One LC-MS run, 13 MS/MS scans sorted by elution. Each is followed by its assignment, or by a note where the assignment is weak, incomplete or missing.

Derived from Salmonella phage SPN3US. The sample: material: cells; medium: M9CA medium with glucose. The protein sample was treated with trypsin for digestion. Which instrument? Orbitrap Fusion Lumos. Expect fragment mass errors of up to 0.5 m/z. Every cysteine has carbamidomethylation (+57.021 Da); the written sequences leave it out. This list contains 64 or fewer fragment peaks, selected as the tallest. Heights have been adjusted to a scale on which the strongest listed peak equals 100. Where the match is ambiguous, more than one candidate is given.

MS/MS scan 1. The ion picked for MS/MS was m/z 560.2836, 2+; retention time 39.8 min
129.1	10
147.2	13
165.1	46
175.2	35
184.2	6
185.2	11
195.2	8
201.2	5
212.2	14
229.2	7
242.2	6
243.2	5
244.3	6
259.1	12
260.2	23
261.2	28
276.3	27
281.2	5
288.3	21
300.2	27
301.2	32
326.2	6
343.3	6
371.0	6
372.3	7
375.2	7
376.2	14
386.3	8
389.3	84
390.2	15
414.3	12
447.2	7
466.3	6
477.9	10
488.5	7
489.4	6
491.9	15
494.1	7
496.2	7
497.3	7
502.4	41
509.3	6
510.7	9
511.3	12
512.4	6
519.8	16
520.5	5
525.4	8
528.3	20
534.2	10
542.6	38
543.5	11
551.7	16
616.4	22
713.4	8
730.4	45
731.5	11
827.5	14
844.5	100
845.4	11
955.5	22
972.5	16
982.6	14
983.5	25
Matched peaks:
175.2: y1
259.1: b2-NH3
276.3: b2
288.3: y2
389.3: y3
390.2: b3
502.4: y4
551.7: precursor-H2O++
616.4: y5
730.4: y6
827.5: y7-NH3
844.5: y7
845.4: y7 isotope
955.5: y8-NH3
972.5: y8
Plausible peptides:
1) M[Oxidation]QNNNITIR - secure
Modifications: oxidation on M1
Mass error: +2.1 ppm
Neutral mass: 1118.553 Da
Residues the ladder does not order: none

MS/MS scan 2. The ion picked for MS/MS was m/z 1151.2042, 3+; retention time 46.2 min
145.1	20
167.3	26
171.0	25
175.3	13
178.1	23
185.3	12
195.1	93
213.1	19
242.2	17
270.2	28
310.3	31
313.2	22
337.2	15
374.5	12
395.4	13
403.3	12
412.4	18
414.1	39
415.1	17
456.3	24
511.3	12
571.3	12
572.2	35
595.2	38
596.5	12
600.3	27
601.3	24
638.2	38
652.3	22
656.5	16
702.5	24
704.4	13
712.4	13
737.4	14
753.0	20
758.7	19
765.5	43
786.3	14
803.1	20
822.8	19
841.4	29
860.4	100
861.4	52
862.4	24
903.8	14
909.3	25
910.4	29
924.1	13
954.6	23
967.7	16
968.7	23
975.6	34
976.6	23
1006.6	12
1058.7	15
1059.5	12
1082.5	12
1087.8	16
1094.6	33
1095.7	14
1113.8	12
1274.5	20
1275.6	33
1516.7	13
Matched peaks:
175.3: y1
185.3: y3++
412.4: y6++
595.2: y9++
638.2: b11++ or y10++
860.4: y15++
924.1: b17++
975.6: y17++
1274.5: b11
1275.6: y10
Plausible peptides:
1) EIEHSEHDVVVKVACGGICGSDIHYYQHGR - probable
Modifications: only the fixed ones
Mass error: +2.1 ppm
Neutral mass: 3450.591 Da
Residues the ladder does not order: E1-V11, K12-V13, A14-C15, I18-G20, D22-H24, Y25-Q27, H28-G29

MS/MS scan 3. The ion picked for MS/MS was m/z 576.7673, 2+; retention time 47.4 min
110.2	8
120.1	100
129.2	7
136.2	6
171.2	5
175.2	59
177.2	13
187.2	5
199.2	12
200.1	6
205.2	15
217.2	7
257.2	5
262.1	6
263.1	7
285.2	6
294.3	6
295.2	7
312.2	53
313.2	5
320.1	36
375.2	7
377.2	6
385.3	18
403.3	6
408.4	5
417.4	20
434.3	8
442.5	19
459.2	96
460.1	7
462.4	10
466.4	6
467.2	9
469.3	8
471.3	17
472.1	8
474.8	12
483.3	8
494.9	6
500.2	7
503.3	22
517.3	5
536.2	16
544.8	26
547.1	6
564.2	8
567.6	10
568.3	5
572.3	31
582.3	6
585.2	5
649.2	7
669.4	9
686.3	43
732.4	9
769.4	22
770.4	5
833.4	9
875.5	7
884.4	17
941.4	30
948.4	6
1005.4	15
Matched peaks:
110.2: imm H
175.2: y1
177.2: a2
187.2: b2-H2O
205.2: b2
294.3: y2-H2O
295.2: y2-NH3
312.2: y2
320.1: b3
417.4: y6++
459.2: y3
460.1: y3 isotope
467.2: b4
474.8: y7++
503.3: y8++
564.2: b5-NH3
567.6: precursor-H2O++
572.3: y4
669.4: y5-NH3
686.3: y5
833.4: y6
948.4: y7
1005.4: y8
Plausible peptides:
1) FGDM[Oxidation]NIFHR - secure
Modifications: oxidation on M4
Mass error: +1.6 ppm
Neutral mass: 1151.520 Da
Residues the ladder does not order: none

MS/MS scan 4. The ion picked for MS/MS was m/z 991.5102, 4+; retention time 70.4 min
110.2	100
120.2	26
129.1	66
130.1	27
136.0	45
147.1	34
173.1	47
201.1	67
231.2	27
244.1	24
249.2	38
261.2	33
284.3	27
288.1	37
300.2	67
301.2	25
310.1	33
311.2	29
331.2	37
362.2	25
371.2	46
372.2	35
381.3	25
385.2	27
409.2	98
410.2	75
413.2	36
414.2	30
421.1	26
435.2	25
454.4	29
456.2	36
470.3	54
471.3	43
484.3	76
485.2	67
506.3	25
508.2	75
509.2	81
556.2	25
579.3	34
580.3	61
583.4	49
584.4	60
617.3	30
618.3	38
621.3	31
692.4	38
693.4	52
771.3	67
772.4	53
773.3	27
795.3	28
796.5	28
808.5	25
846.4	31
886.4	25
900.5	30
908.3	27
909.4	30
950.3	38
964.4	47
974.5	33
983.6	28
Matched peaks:
110.2: imm H
129.1: y1-H2O
136.0: imm Y
147.1: y1
173.1: a2
201.1: b2
231.2: y4++
244.1: y2-NH3
261.2: y2
362.2: y3
771.3: y7
795.3: b8
908.3: y8 or b9
Plausible peptides:
1) TVLTHSGVLYVTDDGKHIIQGPMYDVSGAHPVNVTNK - probable
Modifications: none
Mass error: +3.0 ppm
Neutral mass: 3962.012 Da
Residues the ladder does not order: T1-V2, L3-V8, L9-H30, P31-N33

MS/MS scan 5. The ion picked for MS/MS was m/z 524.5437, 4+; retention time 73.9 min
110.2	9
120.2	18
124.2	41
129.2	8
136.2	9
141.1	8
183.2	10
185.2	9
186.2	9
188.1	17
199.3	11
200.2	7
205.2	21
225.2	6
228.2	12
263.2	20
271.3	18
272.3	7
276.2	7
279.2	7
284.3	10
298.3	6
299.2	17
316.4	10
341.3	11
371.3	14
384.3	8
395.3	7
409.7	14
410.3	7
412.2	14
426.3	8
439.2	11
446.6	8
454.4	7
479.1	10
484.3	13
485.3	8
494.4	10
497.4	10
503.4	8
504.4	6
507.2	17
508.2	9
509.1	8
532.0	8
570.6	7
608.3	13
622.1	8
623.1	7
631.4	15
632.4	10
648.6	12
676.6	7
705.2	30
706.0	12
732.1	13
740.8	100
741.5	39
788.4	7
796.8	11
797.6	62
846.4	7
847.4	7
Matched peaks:
110.2: imm H
120.2: imm F
129.2: y1-H2O
186.2: y3++
205.2: b2
276.2: b3
284.3: y2
316.4: y5++
371.3: y3
395.3: y7++
479.1: b10++
484.3: y4
503.4: b6
532.0: y15+++
570.6: y11++
631.4: y5
648.6: y12++
705.2: y13++
740.8: y14++
846.4: y8
Plausible peptides:
1) GM[Oxidation]AGGLIAIRPPVGSAFLSHK - secure
Modifications: oxidation on M2
Mass error: +2.3 ppm
Neutral mass: 2094.146 Da
Residues the ladder does not order: G1-M2, G4-L6, P11-V13, S15-A16, H20-K21

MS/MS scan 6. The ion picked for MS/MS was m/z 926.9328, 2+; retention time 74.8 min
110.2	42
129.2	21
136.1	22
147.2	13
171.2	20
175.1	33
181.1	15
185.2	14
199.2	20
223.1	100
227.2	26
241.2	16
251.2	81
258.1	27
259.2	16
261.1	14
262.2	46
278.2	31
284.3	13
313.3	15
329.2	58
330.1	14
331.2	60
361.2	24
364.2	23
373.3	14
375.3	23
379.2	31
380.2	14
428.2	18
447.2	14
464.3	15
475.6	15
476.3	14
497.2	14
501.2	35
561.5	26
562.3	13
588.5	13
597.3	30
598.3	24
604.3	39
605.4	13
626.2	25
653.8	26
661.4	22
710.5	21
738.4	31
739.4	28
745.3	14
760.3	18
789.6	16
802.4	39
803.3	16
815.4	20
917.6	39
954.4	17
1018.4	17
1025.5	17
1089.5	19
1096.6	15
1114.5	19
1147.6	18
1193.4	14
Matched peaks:
136.1: imm Y
175.1: y1
223.1: a2
251.2: b2
364.2: b3-H2O
497.2: b4
626.2: b5
815.4: y6
917.6: precursor-H2O++
1096.6: y9-H2O
1114.5: y9
Plausible peptides:
1) HIMDELSVISCETYR - secure
Modifications: only the fixed ones
Mass error: +0.8 ppm
Neutral mass: 1851.851 Da
Residues the ladder does not order: H1-I2, M3-D4, S7-I9, S10-Y14

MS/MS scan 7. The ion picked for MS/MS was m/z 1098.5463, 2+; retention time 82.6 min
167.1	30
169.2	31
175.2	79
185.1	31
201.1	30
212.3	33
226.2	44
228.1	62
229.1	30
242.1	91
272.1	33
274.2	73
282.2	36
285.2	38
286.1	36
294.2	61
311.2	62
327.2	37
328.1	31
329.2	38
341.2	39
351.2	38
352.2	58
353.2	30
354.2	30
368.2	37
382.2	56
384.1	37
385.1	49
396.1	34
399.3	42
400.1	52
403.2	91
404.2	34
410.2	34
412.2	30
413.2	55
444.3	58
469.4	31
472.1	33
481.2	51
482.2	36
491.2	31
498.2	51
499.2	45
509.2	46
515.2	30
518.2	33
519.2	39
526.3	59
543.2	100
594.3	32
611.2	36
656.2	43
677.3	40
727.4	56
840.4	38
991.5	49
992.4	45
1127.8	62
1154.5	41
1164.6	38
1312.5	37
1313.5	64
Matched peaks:
175.2: y1
274.2: y2
403.2: y3
404.2: y3 isotope
412.2: b5-H2O
515.2: a6
518.2: y4
543.2: b6
656.2: b7
991.5: y9
1154.5: y10
Plausible peptides:
1) GSNGNLLDLGTYGTTTLDEVR - probable
Modifications: none
Mass error: +3.4 ppm
Neutral mass: 2195.078 Da
Residues the ladder does not order: G1-L6, D8-T11, G13-L17

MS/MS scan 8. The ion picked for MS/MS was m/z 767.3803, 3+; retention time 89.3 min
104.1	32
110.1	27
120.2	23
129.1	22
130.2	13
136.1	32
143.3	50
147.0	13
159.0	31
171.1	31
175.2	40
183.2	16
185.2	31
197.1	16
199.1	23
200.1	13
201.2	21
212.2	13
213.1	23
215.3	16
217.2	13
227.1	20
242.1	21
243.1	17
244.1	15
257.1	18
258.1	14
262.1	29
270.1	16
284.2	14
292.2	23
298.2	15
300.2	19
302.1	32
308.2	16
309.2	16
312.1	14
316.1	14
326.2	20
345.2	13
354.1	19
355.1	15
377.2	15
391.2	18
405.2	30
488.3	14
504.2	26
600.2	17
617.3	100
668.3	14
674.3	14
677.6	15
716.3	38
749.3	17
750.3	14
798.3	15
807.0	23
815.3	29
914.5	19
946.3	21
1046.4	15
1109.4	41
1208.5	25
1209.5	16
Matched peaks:
104.1: imm M
110.1: imm H
136.1: imm Y
159.0: imm W
171.1: b2
175.2: y1
262.1: y2
302.1: b3
309.2: y5++
391.2: y3
600.2: y5-NH3
617.3: y5
716.3: y6
807.0: y14++
815.3: y7
946.3: y8 or b17-H2O++
1109.4: y9
1208.5: y10
1209.5: y10 isotope
Plausible peptides:
1) GIMAWEPGHLVYMVVPEESR - secure
Modifications: none
Mass error: +2.7 ppm
Neutral mass: 2299.119 Da
Residues the ladder does not order: G1-I2, A4-E6, P7-L10, Y12-M13, P16-E17

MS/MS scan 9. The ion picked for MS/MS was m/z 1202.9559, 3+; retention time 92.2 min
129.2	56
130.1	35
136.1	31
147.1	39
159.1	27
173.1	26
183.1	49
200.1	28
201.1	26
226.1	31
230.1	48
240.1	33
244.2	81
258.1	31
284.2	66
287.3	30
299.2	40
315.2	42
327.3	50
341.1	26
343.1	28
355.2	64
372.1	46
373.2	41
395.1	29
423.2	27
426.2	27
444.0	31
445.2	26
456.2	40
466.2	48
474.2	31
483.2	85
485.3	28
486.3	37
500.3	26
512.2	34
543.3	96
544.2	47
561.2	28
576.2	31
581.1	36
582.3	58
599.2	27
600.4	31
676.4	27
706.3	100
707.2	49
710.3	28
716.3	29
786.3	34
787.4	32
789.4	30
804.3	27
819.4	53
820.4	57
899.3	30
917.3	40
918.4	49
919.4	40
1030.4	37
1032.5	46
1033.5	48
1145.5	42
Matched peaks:
136.1: imm Y
147.1: y1
159.1: imm W
226.1: y2-H2O
230.1: a2
240.1: b2-H2O
244.2: y2
258.1: b2
315.2: y3
426.2: b3-H2O
486.3: y5
543.3: y6
706.3: y7
707.2: y7 isotope
716.3: b6-NH3 or y14++
786.3: b7-H2O
804.3: b7
819.4: y8
899.3: b8-H2O
918.4: y9
1030.4: b9
1032.5: y10
1033.5: y20++
1145.5: y11
Plausible peptides:
1) EKWTSTAIITQPDAAQVATYTNALNVLYGGNAPK - secure
Modifications: none
Mass error: +2.6 ppm
Neutral mass: 3605.846 Da
Residues the ladder does not order: E1-K2, W3-A7, T10-A14, A15-A23, G30-N31

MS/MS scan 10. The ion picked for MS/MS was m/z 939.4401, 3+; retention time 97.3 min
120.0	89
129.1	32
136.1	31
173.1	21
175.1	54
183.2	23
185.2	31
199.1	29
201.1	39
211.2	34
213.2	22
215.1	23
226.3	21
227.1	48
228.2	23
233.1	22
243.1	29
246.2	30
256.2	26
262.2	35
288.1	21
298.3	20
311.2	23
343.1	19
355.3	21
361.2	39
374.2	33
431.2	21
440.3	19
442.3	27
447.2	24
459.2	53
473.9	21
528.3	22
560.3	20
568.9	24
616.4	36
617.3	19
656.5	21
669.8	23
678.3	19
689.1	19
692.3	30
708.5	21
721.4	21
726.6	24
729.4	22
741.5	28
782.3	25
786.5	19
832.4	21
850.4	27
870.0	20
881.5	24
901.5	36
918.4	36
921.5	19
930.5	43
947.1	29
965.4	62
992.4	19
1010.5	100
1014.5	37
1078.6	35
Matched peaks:
120.0: imm F
173.1: y3++
175.1: y1
246.2: y2
361.2: y6++
442.3: y4-NH3
459.2: y4
692.3: b12++
708.5: y12-H2O++
721.4: y6
832.4: y7-H2O
850.4: y7
870.0: b15++
881.5: b8
965.4: y8
992.4: b9-H2O
1010.5: b9
1078.6: y9
Plausible peptides:
1) SGVHEEELEPEFLELLDEM[Oxidation]DNVAR - secure
Modifications: oxidation on M19
Mass error: +4.5 ppm
Neutral mass: 2815.298 Da
Residues the ladder does not order: S1-L8, P10-F12, L13-L15, M19-D20

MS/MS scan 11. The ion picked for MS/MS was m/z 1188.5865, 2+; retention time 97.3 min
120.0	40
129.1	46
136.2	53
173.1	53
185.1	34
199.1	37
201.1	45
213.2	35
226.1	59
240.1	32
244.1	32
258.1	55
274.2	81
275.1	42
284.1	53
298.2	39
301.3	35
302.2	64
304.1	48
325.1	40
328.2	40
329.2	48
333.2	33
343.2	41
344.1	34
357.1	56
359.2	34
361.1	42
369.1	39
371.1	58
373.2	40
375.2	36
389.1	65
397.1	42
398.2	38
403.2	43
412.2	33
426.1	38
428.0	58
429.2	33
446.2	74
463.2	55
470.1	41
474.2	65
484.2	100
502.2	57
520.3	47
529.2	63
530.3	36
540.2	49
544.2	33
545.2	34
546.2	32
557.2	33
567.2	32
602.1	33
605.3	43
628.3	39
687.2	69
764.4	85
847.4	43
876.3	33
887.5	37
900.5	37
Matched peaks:
120.0: a1
304.1: y2
361.1: y3
474.2: y4
900.5: b8
Plausible peptides:
1) M[Oxidation]PEVNEAIPMPLGHGALEIGER - uncertain
Neutral mass: 2375.158 Da

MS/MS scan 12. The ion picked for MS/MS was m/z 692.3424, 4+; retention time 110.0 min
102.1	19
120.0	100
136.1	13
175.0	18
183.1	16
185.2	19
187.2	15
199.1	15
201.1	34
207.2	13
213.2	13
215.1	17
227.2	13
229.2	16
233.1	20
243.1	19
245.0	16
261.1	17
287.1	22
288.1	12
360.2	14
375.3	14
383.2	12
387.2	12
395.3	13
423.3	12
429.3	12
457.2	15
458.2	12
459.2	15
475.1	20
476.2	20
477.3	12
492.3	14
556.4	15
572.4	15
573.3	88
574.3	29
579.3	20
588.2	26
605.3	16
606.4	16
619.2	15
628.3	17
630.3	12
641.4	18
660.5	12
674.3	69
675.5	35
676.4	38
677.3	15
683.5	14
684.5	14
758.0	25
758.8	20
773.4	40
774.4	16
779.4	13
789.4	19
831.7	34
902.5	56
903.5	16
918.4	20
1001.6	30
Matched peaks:
120.0: imm F
175.0: y1
287.1: y5++
375.3: y3
387.2: y7++
459.2: b4-H2O or y4-NH3
476.2: y4
573.3: y5
574.3: y5 isotope
588.2: b5-NH3
605.3: b5
674.3: y6
675.5: y6 isotope
676.4: b6
677.3: b6 isotope
773.4: y7
774.4: y7 isotope
789.4: b7
902.5: y8
903.5: y8 isotope
918.4: b8
1001.6: y9
Plausible peptides:
1) M[Oxidation]SLEQALEFIDDDELVEVTPTSIR - secure
Modifications: oxidation on M1
Mass error: +3.2 ppm
Neutral mass: 2765.340 Da
Residues the ladder does not order: M1-Q5, F9-L15, S22-I23

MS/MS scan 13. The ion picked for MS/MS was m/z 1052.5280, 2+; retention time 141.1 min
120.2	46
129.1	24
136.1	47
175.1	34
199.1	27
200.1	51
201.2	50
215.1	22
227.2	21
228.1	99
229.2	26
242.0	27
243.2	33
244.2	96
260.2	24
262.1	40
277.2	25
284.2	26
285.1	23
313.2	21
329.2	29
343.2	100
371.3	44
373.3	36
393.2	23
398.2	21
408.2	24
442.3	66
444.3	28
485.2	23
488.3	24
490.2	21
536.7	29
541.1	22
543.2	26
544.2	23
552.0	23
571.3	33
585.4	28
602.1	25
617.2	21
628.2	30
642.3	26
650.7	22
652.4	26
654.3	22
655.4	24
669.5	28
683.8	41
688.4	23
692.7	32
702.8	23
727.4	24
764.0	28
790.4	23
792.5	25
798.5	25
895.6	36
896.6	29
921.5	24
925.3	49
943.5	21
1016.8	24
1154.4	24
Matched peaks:
175.1: y1
227.2: b2-NH3
228.1: y2-H2O
244.2: b2
329.2: a3
393.2: y3
543.2: b5
652.4: y5-NH3
669.5: y5
Plausible peptides:
1) QDIGEILIDNPKVM[Oxidation]EM[Oxidation]AR - probable
Modifications: oxidation on M14 and oxidation on M16
Mass error: +3.5 ppm
Neutral mass: 2103.041 Da
Residues the ladder does not order: Q1-D2, I3-E5, I6-V13, M14-E15, M16-A17